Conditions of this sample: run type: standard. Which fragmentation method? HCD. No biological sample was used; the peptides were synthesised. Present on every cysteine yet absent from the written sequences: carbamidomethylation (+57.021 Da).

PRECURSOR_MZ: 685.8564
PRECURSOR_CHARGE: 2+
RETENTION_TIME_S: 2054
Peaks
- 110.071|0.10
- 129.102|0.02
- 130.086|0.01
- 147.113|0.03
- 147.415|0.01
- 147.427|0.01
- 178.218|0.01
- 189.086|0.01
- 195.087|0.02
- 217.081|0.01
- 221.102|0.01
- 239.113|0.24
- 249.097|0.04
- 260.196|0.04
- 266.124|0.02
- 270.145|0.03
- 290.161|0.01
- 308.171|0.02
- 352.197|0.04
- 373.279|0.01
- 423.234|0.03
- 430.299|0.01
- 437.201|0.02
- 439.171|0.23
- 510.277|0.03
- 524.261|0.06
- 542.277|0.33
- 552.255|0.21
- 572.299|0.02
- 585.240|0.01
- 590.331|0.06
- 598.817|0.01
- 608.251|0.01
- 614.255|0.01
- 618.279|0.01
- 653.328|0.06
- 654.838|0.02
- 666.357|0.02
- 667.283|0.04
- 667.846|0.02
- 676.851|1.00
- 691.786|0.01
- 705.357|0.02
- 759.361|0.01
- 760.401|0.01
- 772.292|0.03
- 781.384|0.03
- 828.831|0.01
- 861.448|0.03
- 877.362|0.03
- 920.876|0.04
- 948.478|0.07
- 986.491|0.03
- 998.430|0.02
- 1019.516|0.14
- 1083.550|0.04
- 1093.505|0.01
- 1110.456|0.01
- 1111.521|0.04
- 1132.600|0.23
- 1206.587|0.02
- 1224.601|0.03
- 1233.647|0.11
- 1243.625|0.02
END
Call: HTIASGVDCGLLK (prob. 0.99)
Modified residues: only the fixed ones; Error: -3.0 ppm; Backbone bonds with an ion: 11 of 12; Measured neutral mass: 1369.698 Da; Order not shown by the fragments: G6-V7
Fragment assignments:
  676.85 prec-H2O^2
  239.11 b2
  1132.60 y11
  1019.52 y10
  1233.65 y12
  110.07 immonium H
  948.48 y9
  590.33 y5
  352.20 b3
  260.20 y2
  1111.52 b11
  147.11 y1
  1224.60 b12
  861.45 y8
  423.23 b4
  781.38 b8
  129.10 y1-H2O
  666.36 b7
  998.43 b10
  705.36 y6
  1206.59 b12-H2O
  221.10 b2-H2O
  1093.51 b11-H2O
  373.28 y3
  130.09 y1-NH3
  430.30 y4